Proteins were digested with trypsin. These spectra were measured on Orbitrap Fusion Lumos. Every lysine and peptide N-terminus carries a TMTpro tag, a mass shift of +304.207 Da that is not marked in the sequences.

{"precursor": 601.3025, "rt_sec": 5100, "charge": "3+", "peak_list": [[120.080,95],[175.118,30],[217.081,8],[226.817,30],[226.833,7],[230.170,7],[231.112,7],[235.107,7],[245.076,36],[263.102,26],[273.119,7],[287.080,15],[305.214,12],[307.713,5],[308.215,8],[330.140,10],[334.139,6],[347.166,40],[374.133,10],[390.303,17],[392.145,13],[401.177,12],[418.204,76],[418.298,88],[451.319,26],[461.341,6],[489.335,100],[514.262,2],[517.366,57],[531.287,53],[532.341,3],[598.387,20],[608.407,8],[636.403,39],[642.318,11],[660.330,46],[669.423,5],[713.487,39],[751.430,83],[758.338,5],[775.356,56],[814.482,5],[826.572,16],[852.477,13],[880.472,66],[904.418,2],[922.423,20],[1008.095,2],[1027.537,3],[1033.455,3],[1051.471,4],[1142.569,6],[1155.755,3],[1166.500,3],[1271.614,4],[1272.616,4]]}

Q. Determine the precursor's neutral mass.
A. 1800.886 Da. Working: subtract the proton mass 1.00728 from the m/z, then multiply by 3.

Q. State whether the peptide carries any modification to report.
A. No, none.

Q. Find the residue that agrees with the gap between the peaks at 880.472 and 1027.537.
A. Here the gap is 147.065, a match for phenylalanine (F) with its residue mass of 147.068.

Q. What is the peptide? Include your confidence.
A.
#1 LAFDEFDELAGDR, probability 99%

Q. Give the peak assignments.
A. {"imm(F)": 120.080, "y1": 175.118, "internal DE-28": 217.081, "internal FD-28": 235.107, "internal DE": 245.076, "internal FD": 263.102, "y2-17": 273.119, "tag ion": 305.214, "y3-17": 330.140, "internal AFD": 334.139, "y3": 347.166, "internal FDE-18": 374.133, "a1": 390.303, "internal FDE": 392.145, "y4-17": 401.177, "y4": 418.204, "b1": 418.298, "a2": 461.341, "b2": 489.335, "y5-17": 514.262, "y5": 531.287, "a3": 608.407, "b3": 636.403, "y6-18": 642.318, "y6": 660.330, "b4": 751.430, "y7": 775.356, "a5": 852.477, "b5": 880.472, "y8-18": 904.418, "y8": 922.423, "b6": 1027.537, "y9-18": 1033.455, "y9": 1051.471, "b7": 1142.569, "y10": 1166.500, "b8": 1271.614, "b8 13C": 1272.616}

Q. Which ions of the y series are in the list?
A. y1, y3, y4, y5, y6, y7, y8, y9 and y10.

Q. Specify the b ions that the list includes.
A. b1, b2, b3, b4, b5, b6, b7 and b8.

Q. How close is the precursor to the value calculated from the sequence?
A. The calculated m/z is 601.3024, so the error is +0.1 ppm.

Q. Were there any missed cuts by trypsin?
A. The peptide contains none.